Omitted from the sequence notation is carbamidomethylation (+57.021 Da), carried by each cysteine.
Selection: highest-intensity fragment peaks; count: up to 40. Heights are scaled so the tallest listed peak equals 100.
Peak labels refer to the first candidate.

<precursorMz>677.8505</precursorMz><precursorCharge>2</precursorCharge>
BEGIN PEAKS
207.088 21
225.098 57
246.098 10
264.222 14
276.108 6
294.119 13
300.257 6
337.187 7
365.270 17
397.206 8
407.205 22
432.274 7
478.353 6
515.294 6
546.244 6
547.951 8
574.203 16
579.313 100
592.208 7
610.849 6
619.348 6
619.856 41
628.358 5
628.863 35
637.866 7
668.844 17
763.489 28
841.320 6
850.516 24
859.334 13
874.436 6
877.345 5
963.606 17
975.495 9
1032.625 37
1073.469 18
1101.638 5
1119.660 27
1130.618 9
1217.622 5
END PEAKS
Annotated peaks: b2-H2O = 207.088, b2 = 225.098, y2 = 264.222, b3-H3PO4 = 294.119, y3 = 365.270, b4-H3PO4 = 407.205, y4 = 478.353, b10++ = 546.244, b5-H2O = 574.203, b5 = 592.208, prec-H3PO4++ = 628.863, prec-H2O++ = 668.844, y7 = 763.489, y8 = 850.516, b8-H2O = 859.334, b8 = 877.345, y9 = 963.606, y10-H3PO4 = 1032.625, b10-H2O = 1073.469, y11-H3PO4 = 1119.660, y10 = 1130.618, y11 = 1217.622
Peptide: HSS[+79.9663]ISPSTLTLK[+4.0251] - secure, 98%
Modified residues: phosphorylation on S3 and a SILAC label on K12
Molecular formula: C55H92[2H]4N15O22P
Theoretical neutral mass: 1353.6843 Da
Share of listed intensity explained: 62%
Bonds covered: 8 of 11
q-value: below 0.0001
From protein: Cyclin-dependent kinase 13 (CDK13, Q14004)
Species: Homo sapiens

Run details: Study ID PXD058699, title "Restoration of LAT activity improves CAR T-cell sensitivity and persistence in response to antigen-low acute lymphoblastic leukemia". Taxonomy: Homo sapiens. The digestion used trypsin. Fragmentation was carried out by HCD, with Q Exactive HF-X as the instrument.